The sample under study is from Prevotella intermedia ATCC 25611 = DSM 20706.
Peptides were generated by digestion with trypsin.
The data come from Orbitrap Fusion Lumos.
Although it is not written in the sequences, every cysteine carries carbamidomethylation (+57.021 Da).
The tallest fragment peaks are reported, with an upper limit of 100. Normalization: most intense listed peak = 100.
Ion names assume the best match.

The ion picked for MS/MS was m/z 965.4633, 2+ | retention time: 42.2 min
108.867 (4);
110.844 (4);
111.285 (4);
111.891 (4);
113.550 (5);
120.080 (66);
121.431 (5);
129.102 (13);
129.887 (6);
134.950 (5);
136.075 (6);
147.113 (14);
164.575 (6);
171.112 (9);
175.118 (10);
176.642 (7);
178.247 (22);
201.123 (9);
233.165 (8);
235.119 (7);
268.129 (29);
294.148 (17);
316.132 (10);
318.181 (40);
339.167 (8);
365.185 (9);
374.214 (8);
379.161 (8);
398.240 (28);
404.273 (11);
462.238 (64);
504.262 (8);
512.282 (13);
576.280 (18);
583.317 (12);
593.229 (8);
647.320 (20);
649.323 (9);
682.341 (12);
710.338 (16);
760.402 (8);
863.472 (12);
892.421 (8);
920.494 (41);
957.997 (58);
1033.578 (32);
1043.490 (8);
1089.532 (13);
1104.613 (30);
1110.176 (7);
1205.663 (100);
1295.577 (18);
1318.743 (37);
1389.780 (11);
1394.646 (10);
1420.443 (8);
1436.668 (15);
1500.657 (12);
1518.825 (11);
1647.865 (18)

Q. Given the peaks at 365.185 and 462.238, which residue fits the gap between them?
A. Here the gap is 97.053, a match for proline (P) with its residue mass of 97.053.

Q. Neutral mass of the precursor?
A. A neutral mass of 1928.912 Da follows from (m/z − 1.00728) × 2.

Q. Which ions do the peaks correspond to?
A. 147.113 y1, 294.148 y2, 365.185 y3, 462.238 y4, 576.280 y5, 647.320 y6, 760.402 y7, 1089.532 y10, 171.112 b2, 318.181 b3, 129.102 y1-H2O, 398.240 y4-CH4SO, 512.282 y5-CH4SO, 583.317 y6-CH4SO, 316.132 int PAM(ox), 120.080 immonium F, 136.075 immonium Y

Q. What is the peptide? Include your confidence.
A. LGFISCYSNQIANPAM(ox)K
ID confidence: 99%
Lower-ranked matches: n/a

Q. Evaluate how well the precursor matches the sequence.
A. The theoretical m/z is 965.4635, which gives an error of -0.2 ppm.

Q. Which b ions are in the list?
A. b2 and b3.

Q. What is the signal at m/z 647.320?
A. m/z 647.320 is labelled y6, which refers to the last 6 residues (ANPAMK), charge 1+.